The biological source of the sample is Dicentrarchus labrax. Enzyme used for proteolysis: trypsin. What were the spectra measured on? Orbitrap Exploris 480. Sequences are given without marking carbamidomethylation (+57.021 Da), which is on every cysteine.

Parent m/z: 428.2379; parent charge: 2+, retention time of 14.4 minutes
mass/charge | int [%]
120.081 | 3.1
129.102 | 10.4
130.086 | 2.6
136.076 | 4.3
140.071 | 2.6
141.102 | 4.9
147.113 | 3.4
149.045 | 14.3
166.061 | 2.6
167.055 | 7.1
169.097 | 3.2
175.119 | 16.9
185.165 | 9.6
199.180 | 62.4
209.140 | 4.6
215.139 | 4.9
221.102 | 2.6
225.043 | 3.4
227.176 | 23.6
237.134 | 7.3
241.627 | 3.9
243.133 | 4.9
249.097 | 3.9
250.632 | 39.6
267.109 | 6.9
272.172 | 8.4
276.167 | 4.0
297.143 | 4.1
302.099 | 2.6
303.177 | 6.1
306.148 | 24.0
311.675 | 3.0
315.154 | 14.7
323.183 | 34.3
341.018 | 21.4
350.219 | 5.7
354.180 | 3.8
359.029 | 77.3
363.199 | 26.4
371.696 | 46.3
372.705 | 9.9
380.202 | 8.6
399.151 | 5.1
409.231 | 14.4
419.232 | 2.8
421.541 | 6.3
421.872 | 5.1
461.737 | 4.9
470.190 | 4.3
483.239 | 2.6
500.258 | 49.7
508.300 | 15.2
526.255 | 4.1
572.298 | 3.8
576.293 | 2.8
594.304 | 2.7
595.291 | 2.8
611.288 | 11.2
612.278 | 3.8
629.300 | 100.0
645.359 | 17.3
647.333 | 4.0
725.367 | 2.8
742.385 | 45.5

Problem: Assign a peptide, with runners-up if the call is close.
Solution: {"ILEHSTR": "99%"}

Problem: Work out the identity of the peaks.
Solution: 175.12: y_1; 199.18: a_2; 215.14: int LE-CO; 227.18: b_2; 241.63: y_4-H2O++; 243.13: int LE; 249.10: int EH-H2O; 250.63: y_4++; 267.11: int EH; 276.17: y_2; 306.15: y_5-H2O++; 315.15: y_5++; 363.20: y_3; 371.70: y_6++; 419.23: precursor-H2O++; 500.26: y_4; 611.29: y_5-H2O; 612.28: y_5-NH3; 629.30: y_5; 742.39: y_6

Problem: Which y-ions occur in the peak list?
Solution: y1, y2, y3, y4, y5 and y6.

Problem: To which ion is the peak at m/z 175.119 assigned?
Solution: The peak at m/z 175.119 is assigned to y_1, which represents the last residue (R), charge 1+.

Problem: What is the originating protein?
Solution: Serpin domain-containing protein (LOC127368456, A0A8C4H2Q1), residues 391 to 397.